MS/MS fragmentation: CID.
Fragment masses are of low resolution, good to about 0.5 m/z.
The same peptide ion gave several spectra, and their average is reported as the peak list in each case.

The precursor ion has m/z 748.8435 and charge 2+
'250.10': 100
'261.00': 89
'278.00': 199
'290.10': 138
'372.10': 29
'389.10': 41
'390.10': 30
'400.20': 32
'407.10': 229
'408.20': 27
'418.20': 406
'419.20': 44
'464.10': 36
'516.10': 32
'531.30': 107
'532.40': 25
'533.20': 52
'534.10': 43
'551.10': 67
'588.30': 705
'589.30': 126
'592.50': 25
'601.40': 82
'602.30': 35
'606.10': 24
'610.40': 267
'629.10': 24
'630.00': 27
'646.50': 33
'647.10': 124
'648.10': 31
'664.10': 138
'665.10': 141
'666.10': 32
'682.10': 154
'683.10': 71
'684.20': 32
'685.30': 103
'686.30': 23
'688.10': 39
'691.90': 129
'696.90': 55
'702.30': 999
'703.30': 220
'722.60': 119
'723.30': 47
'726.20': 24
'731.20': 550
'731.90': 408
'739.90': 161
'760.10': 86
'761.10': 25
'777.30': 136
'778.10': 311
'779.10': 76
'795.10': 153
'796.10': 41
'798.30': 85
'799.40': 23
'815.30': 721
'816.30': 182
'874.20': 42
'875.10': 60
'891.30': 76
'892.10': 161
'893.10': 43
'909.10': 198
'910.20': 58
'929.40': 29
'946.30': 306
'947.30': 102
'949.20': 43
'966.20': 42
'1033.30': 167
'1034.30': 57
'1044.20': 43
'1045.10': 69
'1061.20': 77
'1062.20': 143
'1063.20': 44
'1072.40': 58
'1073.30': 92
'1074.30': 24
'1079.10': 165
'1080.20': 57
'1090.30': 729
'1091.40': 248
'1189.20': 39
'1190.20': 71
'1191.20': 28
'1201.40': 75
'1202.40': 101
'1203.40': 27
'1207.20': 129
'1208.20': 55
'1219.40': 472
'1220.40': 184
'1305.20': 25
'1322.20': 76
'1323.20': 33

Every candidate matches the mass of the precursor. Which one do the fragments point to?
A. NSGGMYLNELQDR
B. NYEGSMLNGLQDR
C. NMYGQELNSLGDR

Option B. Looking at matched b and y ions, we get 11 for A, 23 for B and 6 for C.

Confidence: very strong, 99%
Fragment matches:
- 290.10: y2
- 418.20: y3
- 531.30: y4
- 588.30: y5
- 702.30: y6
- 815.30: y7
- 946.30: y8
- 1033.30: y9
- 1090.30: y10
- 1219.40: y11
- 610.40: y11++
- 691.90: y12++
- 278.00: b2
- 407.10: b3
- 464.10: b4
- 551.10: b5
- 682.10: b6
- 795.10: b7
- 909.10: b8
- 966.20: b9
- 1079.10: b10
- 1207.20: b11
- 798.30: y7-NH3
- 1072.40: y10-H2O
- 1073.30: y10-NH3
- 1201.40: y11-H2O
- 1202.40: y11-NH3
- 261.00: b2-NH3
- 389.10: b3-H2O
- 664.10: b6-H2O
- 665.10: b6-NH3
- 777.30: b7-H2O
- 778.10: b7-NH3
- 891.30: b8-H2O
- 892.10: b8-NH3
- 949.20: b9-NH3
- 1062.20: b10-NH3
- 250.10: a2
- 739.90: parent-H2O++
- 419.20: y3 iso1
- 532.40: y4 iso1
- 589.30: y5 iso1
- 666.10: b6-NH3 iso1
- 683.10: b6 iso1
- 703.30: y6 iso1
- 779.10: b7-NH3 iso1
- 796.10: b7 iso1
- 799.40: y7-NH3 iso1
- 816.30: y7 iso1
- 893.10: b8-NH3 iso1
- 910.20: b8 iso1
- 947.30: y8 iso1
- 1034.30: y9 iso1
- 1063.20: b10-NH3 iso1
- 1074.30: y10-NH3 iso1
- 1080.20: b10 iso1
- 1091.40: y10 iso1
- 1203.40: y11-NH3 iso1
- 1208.20: b11 iso1
- 1220.40: y11 iso1